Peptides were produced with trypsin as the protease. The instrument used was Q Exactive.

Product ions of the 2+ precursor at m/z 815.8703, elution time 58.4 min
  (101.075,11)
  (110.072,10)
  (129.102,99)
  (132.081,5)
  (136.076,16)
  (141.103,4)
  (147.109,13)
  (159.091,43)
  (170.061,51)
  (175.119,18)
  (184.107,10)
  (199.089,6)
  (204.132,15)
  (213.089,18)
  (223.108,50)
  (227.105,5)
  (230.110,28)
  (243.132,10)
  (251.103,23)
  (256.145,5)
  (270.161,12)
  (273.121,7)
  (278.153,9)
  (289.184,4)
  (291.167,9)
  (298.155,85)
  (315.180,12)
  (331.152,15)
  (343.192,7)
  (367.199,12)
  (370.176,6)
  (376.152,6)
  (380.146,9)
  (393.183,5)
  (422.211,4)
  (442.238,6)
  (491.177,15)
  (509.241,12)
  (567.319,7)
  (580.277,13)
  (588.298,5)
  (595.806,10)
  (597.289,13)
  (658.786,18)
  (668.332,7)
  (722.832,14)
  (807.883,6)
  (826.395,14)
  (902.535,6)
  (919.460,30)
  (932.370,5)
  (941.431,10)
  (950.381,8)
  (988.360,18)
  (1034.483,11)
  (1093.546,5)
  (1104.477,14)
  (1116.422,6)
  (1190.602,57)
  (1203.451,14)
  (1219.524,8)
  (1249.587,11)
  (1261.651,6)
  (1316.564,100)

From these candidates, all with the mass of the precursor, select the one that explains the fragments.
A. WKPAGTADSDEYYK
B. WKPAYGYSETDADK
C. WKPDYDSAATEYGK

C: WKPDYDSAATEYGK. Compare the matched b and y ions: 5 for A, 5 for B and 12 for C.

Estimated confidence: secure
Annotated peaks: 129.10 = y1-H2O | 136.08 = Y immonium | 159.09 = W immonium | 204.13 = y2 | 298.16 = b2-NH3 | 315.18 = b2 | 367.20 = y3 | 376.15 = internal-PDY | 491.18 = internal-PDYD | 509.24 = b4-H2O | 597.29 = y5 | 658.79 = y12²⁺ | 668.33 = y6 | 722.83 = y13²⁺ | 826.40 = y8 | 941.43 = y9 | 1104.48 = y10 | 1219.52 = y11 | 1316.56 = y12